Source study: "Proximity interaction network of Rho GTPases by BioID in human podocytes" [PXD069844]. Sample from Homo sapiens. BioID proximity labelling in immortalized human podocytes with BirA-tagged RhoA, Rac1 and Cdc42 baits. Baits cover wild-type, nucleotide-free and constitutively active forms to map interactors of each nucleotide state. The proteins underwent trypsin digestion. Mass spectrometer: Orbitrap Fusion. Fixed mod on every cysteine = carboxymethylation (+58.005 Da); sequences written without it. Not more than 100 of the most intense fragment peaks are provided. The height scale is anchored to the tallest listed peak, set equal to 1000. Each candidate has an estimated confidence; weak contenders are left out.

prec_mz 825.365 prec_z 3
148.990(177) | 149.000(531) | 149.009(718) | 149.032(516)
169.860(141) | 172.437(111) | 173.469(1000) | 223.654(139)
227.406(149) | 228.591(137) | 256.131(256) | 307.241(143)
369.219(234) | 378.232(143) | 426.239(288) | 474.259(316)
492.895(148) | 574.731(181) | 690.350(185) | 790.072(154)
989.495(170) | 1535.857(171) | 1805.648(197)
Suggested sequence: (fo)-GAVLGLQDGGDNDDAAEASSEPTEK
Confidence: 40%
Observed mass: 2473.073 Da
Assignments:
  256.131 b3
  369.219 b4
  426.239 b5
  474.259 y4